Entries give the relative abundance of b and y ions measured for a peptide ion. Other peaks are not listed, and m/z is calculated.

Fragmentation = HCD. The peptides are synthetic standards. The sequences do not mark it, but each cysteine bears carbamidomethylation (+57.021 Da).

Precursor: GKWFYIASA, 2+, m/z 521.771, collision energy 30
177.0870	999	y2
186.1237	170	b2
248.1241	220	y3
341.6710	20	b5++
361.2082	30	y4
372.2030	100	b3
398.2130	20	b6++
477.2476	30	b8++
519.2714	150	b4
524.2715	30	y5
682.3348	180	b5
795.4188	260	b6
866.4559	240	b7
953.4880	40	b8

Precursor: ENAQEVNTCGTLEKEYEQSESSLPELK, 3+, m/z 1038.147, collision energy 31
147.1128	60	y1
244.0928	210	b2
260.1969	240	y2
315.1299	120	b3
389.2395	50	y3
443.1885	80	b4
486.2922	999	y4
572.2311	100	b5
599.3763	100	y5
671.2995	20	b6
686.4083	90	y6
773.4404	160	y7
833.9122	90	y14++
902.4829	80	y8
954.9755	20	y16++
989.5150	190	y9
1034.0100	60	y18++
1114.0254	100	y19++
1117.5735	110	y10
1164.5492	110	y20++
1221.5707	300	y21++
1246.6161	100	y11
1271.1049	210	y22++
1335.6262	130	y23++
1399.6555	80	y24++
1409.6794	100	y12
1435.1741	50	y25++
1538.7220	110	y13
1666.8170	50	y14
1795.8596	30	y15

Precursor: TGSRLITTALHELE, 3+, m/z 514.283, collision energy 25
148.0604	999	y1
159.0764	70	b2
258.1505	30	b5++
261.1445	130	y2
314.6925	120	b6++
365.2163	160	b7++
415.7402	40	b8++
457.2349	70	y8++
513.7769	80	y9++
515.2936	140	b5
527.2460	70	y4
576.3302	70	b11++
628.3777	310	b6
640.3301	160	y5
640.8515	390	b12++
691.8856	140	y12++
697.3936	370	b13++
711.3672	230	y6
720.3963	200	y13++
729.4254	120	b7
812.4149	250	y7
830.4730	30	b8
901.5101	20	b9
913.4625	180	y8
1014.5942	20	b10

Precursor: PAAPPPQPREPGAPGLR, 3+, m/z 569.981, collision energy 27
169.0972	260	b2
240.1343	260	b3
337.1870	20	b4
525.2961	10	y10++
637.8518	80	y12++
667.3886	10	y7
686.3782	300	y13++
734.9046	999	y14++
770.4232	519	y15++
805.9417	290	y16++

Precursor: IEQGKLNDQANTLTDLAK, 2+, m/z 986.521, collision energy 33
147.1128	704	y1
218.1499	978	y2
243.1339	862	b2
331.2340	862	y3
371.1925	536	b3
428.2140	294	b4
446.2609	662	y4
547.3086	999	y5
549.2829	63	b10++
556.3090	473	b5
606.3044	84	b11++
656.8282	231	b12++
660.3926	421	y6
669.3930	631	b6
713.3702	32	b13++
761.4404	421	y7
763.8941	32	b14++
772.9175	189	y14++
783.4359	252	b7
801.4283	231	y15++
821.4076	84	b15++
865.4576	189	y16++
875.4833	452	y8
898.4629	358	b8
913.4681	53	b17++
929.9789	95	y17++
946.5204	526	y9
1026.5215	116	b9
1074.5790	421	y10
1097.5586	200	b10
1189.6060	389	y11
1211.6014	126	b11
1303.6488	862	y12
1312.6492	95	b12
1416.7329	747	y13
1425.7333	63	b13
1544.8279	74	y14
1601.8494	168	y15
1641.8079	95	b15

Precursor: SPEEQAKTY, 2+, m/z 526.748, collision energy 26
182.0812	280	y1
185.0921	290	b2
283.1288	549	y2
314.1347	210	b3
385.6876	20	b7++
411.2238	190	y3
434.7060	50	y7++
436.2114	240	b8++
443.1772	180	b4
482.2609	220	y4
483.2324	999	y8++
571.2358	150	b5
610.3195	200	y5
642.2729	220	b6
739.3621	250	y6
770.3679	280	b7
868.4047	290	y7
871.4156	150	b8
965.4575	30	y8

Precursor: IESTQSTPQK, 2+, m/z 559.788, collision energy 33
147.1128	60	y1
243.1339	390	b2
330.1660	50	b3
372.2242	769	y3
473.2718	110	y4
560.3038	280	y5
688.3624	140	y6
789.4101	160	y7
876.4421	999	y8
1005.4847	300	y9

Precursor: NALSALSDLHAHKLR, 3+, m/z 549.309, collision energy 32
175.1190	160	y1
186.0873	290	b2
288.2030	60	y2
299.1714	250	b3
381.2301	50	y6++
386.2034	160	b4
416.2980	60	y3
437.7721	140	y7++
457.2405	20	b5
495.2856	60	y8++
538.8016	210	y9++
553.3569	110	y4
595.3436	280	y10++
624.3940	160	y5
630.8622	310	y11++
657.3566	20	b7
674.3782	999	y12++
679.8624	20	b13++
730.9202	629	y13++
736.4044	10	b14++
761.4529	140	y6
766.4388	649	y14++
874.5370	50	y7
989.5639	50	y8
1076.5959	80	y9
1189.6801	20	y10

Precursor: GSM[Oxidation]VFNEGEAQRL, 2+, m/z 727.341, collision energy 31
145.0608	10	b2
288.2030	180	y2
292.0962	769	b3
391.1646	300	b4
416.2616	120	y3
487.2987	320	y4
532.2620	10	y9++
538.2330	90	b5
616.3413	90	y5
652.2759	20	b6
655.3139	30	y11++
673.3628	709	y6
781.3185	40	b7
802.4053	380	y7
916.4483	809	y8
1063.5167	999	y9
1162.5851	350	y10

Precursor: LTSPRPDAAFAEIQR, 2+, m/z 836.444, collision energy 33
175.1190	619	y1
303.1775	120	y2
416.2616	430	y3
528.7773	100	b10++
545.3042	90	y4
555.3250	250	b5
628.8171	160	b12++
685.8624	300	y12++
729.3784	190	y13++
767.4046	969	b7
779.9023	80	y14++
834.4468	150	y7
905.4839	999	y8
909.4789	90	b9
1056.5472	120	b10
1117.5636	839	y10
1127.5844	130	b11
1256.6270	749	b12
1369.7111	200	b13
1370.7175	140	y12
1497.7697	320	b14

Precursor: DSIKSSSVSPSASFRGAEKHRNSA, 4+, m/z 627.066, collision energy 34
177.0870	20	y2
203.0663	40	b2
292.6486	50	y5++
356.6961	20	y6++
446.2245	40	b9++
447.2310	30	y4
506.5904	20	y14+++
531.2773	40	b5
538.9413	440	y15+++
567.9520	110	y16+++
584.2899	70	y5
618.3093	60	b6
636.8314	30	y11++
680.3475	140	y12++
705.3414	170	b7
712.3849	40	y6
715.8660	220	y13++
730.7052	60	y21+++
759.3820	519	y14++
768.3999	20	y22+++
804.4098	70	b8
807.9084	999	y15++
841.4275	10	y7
851.4244	330	y16++
891.4418	30	b9
900.9586	20	y17++
944.4746	10	y18++
969.4861	10	y9
1031.5067	30	y20++